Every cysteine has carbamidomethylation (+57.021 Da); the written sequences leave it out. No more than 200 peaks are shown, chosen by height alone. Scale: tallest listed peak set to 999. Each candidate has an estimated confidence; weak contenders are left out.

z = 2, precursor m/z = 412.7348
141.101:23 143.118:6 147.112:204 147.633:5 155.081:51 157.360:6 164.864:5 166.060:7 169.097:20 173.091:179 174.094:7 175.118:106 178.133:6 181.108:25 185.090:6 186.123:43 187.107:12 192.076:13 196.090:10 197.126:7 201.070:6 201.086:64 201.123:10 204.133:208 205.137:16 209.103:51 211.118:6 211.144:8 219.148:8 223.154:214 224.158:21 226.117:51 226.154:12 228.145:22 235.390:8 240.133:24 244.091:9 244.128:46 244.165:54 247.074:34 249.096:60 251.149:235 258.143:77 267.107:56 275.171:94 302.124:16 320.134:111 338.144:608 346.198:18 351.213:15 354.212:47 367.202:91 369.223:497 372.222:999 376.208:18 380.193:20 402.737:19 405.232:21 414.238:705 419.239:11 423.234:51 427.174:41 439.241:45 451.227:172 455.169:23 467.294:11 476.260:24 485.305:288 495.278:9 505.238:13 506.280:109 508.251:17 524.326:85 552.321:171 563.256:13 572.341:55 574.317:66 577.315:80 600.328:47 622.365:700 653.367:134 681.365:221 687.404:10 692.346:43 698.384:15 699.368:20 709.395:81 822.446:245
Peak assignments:
y1 +K	147.112
y2 +Q	275.171
y5 +EAV	574.317
y6 +L	687.404
b2 +HL	251.149
b3 +E	380.193
b4 +A	451.227
b4^2	226.117
y2-NH3	258.143
a2	223.154
a4	423.234
a2 isotope	224.158
Shortlist:
#1 HLEAVQK	0.95
Mods: none
Formula: C36H61N11O11
Matched intensity: 15%
Bond coverage: 6 of 6
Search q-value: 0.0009
Taxon: Homo sapiens
Measured neutral mass: 823.455 Da
Stretches of unproven order: none

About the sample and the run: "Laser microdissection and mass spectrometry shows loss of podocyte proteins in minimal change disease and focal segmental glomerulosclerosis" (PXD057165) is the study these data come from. The specimen is from Homo sapiens. Conditions of this sample: material: kidney glomeruli (laser-microdissected, FFPE biopsy); clinical group: membranous nephropathy. Enzymatic digestion was performed using trypsin. The mass spectrometer was Q Exactive.